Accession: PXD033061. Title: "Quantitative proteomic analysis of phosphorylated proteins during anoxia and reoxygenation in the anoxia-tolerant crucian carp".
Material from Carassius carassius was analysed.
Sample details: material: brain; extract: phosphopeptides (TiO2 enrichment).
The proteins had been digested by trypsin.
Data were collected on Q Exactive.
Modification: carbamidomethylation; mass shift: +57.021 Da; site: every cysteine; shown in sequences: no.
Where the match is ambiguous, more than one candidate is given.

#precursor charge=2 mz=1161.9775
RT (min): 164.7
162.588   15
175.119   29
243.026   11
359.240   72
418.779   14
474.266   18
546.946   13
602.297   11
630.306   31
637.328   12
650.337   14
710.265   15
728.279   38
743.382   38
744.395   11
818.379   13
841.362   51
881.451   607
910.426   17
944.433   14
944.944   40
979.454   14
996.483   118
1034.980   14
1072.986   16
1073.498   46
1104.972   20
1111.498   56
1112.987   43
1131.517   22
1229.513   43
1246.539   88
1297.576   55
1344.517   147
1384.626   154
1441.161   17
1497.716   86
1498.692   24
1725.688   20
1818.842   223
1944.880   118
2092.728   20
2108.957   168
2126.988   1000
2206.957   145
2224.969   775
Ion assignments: 175.12 y1 | 359.24 y3 | 474.27 y4 | 637.33 y5 | 728.28 b7-98 | 841.36 b8-98 | 881.45 y7 | 944.43 y16-98(2+) | 979.45 y8-17 | 996.48 y8 | 1111.50 y9 | 1112.99 prec-98(2+) | 1229.51 b11-98 | 1297.58 y10 | 1344.52 b12-98 | 1384.63 y11 | 1497.72 y12 | 1818.84 y15 | 1944.88 y17-98
Sequence: S[Phospho]LGS[Phospho]PSHLSWDDPFYDIAR
How sure: firm, 98%
Theoretical neutral mass: 2321.9395 Da; Share of listed intensity explained: 42%; Precursor neutral mass: 2321.940 Da; Stretches of unproven order: S1-S4, P5-H7, P13-F14, I17-A18